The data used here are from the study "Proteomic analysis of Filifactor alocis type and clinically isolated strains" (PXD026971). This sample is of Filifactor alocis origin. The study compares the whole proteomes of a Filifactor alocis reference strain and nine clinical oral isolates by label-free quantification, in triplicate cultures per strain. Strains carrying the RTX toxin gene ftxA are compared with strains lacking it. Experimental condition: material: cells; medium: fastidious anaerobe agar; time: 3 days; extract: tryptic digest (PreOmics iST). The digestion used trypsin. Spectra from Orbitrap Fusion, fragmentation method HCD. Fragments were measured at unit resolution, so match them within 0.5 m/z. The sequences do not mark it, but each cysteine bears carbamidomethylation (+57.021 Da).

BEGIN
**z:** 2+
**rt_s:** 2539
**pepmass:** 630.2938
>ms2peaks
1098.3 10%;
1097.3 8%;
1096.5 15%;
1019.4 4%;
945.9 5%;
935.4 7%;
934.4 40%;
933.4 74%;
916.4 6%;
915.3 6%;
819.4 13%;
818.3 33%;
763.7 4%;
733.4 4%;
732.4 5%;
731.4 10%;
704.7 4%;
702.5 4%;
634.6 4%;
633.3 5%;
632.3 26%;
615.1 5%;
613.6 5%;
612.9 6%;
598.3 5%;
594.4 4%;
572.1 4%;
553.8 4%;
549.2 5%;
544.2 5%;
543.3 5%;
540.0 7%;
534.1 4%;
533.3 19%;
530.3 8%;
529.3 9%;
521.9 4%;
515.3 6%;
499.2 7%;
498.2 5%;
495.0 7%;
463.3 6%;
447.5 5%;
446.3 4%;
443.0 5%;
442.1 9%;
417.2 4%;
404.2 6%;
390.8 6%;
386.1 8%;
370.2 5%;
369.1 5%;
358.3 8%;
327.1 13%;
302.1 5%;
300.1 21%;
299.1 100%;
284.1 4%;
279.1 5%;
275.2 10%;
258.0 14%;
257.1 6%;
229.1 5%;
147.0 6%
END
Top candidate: YYDSVVEEQK
Estimated confidence: confident
Monoisotopic mass: 1258.5717 Da
Precursor mass error: +1.0 ppm
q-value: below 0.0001
From protein: Anaerobic ribonucleoside-triphosphate reductase (nrdD, D6GQE0)
Location: 243-252
Neutral mass: 1258.573 Da
What each peak is:
a2	299.1
y8	933.4
y8 isotope	934.4
y7	818.3
y5	632.3
y4	533.3
y9	1096.5
y7 isotope	819.4
b2	327.1
y6	731.4
y2	275.2
b3	442.1
b4	529.3
y9 isotope	1097.3
y3-H2O	386.1
y1	147.0
y4-H2O	515.3
y3	404.2
y8-H2O	915.3
y2-H2O	257.1
y5 isotope	633.3
y6 isotope	732.4
y4 isotope	534.1